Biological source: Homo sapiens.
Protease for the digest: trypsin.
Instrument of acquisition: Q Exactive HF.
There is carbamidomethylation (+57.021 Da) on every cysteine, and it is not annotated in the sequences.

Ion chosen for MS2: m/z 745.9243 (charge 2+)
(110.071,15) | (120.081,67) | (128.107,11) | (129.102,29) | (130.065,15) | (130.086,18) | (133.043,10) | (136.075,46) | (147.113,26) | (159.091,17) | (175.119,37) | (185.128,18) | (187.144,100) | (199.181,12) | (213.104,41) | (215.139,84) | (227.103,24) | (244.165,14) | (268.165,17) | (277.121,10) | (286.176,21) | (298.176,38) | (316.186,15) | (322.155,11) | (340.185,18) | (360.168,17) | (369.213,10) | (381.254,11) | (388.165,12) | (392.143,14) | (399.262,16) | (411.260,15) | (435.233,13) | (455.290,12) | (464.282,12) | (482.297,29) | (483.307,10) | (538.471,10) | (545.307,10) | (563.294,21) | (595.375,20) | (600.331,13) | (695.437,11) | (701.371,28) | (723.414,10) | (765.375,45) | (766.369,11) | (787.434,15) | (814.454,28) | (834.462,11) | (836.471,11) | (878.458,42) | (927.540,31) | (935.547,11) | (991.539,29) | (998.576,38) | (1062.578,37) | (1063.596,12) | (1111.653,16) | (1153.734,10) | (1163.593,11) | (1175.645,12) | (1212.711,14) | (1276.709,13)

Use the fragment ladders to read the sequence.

The precursor, m/z 745.9243 with charge state 2+, has neutral mass 1489.834 Da.

Series: y; read from: C-terminus; start: water plus a proton (19.018):
y1 175.119: +156.101 = R
y2 322.155: +147.036 = M(+15.99)
y3 435.233: +113.078 = L/I
y4 563.294: +128.061 = Q
y? 765.375: +202.081 = possibly A + M, or T + T
y? 878.458: +113.083 = L/I
y? 991.539: +113.081 = L/I
y? 1062.578: +71.039 = A
y? 1175.645: +113.067 = L/I
y? 1276.709: +101.064 = T
Remainder from the last y ion to MH+: 214.13 = possibly L/I + T

From a start of one proton (1.007), the b ions read from the N-terminal end:
b2 215.139: +214.132 = possibly L/I + T
b3 316.186: +101.047 = T

Result: [214.132]TLALL[202.081]QLM[Oxidation]R, incomplete where a mass is shown. Each L may be isoleucine.

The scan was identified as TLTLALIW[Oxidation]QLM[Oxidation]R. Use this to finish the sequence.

TL weighs 214.132, for the gap of 214.132.
W[Oxidation] weighs 202.074, for the gap of 202.081.
The peptide's calculated mass is 1489.833 Da.

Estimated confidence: 90%
Assigned peaks: 187.144 a2 | 215.139 b2 | 765.375 y5 | 878.458 y6 | 298.176 b3-H2O | 998.576 y8-CH4SO | 1062.578 y8 | 175.119 y1 | 927.540 y7-CH4SO | 482.297 b5-H2O | 991.539 y7 | 701.371 y5-CH4SO | 814.454 y6-CH4SO | 286.176 TLA internal | 563.294 y4 | 595.375 b6-H2O | 185.128 LA internal | 159.091 Imm-W | 268.165 TLA-H2O internal | 399.262 LTLA internal | 316.186 b3 | 411.260 b4-H2O | 1212.711 y10-CH4SO | 1276.709 y10 | 435.233 y3 | 1175.645 y9 | 322.155 y2